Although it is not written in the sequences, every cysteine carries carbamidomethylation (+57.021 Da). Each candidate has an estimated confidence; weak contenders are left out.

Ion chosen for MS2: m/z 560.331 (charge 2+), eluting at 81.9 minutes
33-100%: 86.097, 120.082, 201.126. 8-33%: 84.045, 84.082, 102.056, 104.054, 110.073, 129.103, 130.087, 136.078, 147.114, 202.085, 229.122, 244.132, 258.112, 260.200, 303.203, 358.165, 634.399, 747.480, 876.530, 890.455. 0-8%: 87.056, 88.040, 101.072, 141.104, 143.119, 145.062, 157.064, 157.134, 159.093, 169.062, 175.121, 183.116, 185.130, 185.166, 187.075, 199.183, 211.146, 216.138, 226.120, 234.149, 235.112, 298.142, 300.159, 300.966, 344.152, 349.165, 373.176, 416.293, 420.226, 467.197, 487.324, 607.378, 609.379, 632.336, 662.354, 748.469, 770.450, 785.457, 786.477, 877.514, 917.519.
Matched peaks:
- E-H2O immonium, 84.045
- K-NH3 immonium, 84.082
- L/I immonium, 86.097
- E immonium, 102.056
- F immonium, 120.082
- y1-H2O, 129.103
- y1-NH3, 130.087
- b2, 145.062
- y1, 147.114
- a3, 216.138
- b3-H2O, 226.120
- b3, 244.132
- y3, 303.203
- b4, 373.176
- y4, 416.293
- y5, 487.324
- y6, 634.399
- y7, 747.480
- y8, 876.530
Best match: SGVELFAIGVK
ID confidence: 0.99
Modifications: none | Molecular formula: C52H86N12O15 | Theoretical neutral mass: 1118.6336 Da | Intensity explained: 49% | Cleavages seen: 8 of 10 | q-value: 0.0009 | Protein: Collagen alpha-1(XIV) chain (COL14A1, Q05707) | Location: 285-295 | Organism: Homo sapiens | Neutral mass: 1118.647 Da | Termini: one end was not made by the enzyme | Order taken from the database: S1-G2, G9-V10

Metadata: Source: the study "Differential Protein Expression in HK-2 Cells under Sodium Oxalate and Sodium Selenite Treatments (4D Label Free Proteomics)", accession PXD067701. The specimen is from Homo sapiens. Proteolysis: trypsin. Mass spectrometer Q Exactive, fragmentation HCD.